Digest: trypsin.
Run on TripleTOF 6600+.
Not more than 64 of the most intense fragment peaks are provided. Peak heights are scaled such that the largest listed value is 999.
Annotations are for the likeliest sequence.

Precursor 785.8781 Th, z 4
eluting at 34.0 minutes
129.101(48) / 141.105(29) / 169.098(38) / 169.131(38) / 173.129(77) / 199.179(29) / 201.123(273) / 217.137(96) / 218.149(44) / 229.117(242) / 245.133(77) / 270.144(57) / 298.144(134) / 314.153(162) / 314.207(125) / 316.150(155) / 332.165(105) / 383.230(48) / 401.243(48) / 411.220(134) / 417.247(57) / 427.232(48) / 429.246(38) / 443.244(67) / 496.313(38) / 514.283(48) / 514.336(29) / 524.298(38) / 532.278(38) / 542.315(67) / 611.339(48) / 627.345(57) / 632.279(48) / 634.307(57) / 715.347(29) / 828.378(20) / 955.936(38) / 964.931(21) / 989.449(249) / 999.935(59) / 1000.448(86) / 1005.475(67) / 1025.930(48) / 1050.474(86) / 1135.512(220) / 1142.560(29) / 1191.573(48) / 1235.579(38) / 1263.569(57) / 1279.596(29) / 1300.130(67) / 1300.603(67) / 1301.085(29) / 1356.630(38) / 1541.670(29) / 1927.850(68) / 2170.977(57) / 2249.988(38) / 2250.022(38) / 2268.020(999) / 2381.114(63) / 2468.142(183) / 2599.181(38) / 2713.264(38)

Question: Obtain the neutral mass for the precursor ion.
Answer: That works out to 3139.483 Da: (m/z − 1.00728) × 4.

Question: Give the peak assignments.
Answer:
218.149: y2 +AK
634.307: y6
989.449: y9 +PEE
1263.569: y11 +HH
632.279: y11(2+)
1541.670: y13 +YD
1927.850: y16 +SWL
999.935: y17(2+) +A
1050.474: y18(2+) +T
2170.977: y19 +A
2268.020: y20 +P
2381.114: y21 +L
2468.142: y22 +S
2599.181: y23 +M
1356.630: y24(2+) +L
229.117: b2 +VE
316.150: b3 +S
542.315: b5 +IL
129.101: y1-18
2250.022: y20-18
298.144: b3-18
411.220: b4-18
524.298: b5-18
201.123: a2
169.098: int(PA)
217.137: int(LM-28)
245.133: int(LM)
270.144: int(PAT)
314.153: int(LMS-18)
314.207: int(SIL)
332.165: int(LMS)
383.230: int(LPAT)

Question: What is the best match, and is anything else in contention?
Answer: VESILMSLPATASWLYDHHPEEGTEEAK
Conf.: 99%

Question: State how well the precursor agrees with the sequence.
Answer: A theoretical m/z of 785.8775 puts the error at +0.8 ppm.

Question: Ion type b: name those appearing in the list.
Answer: b2, b3 and b5.

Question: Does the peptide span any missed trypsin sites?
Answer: None were missed.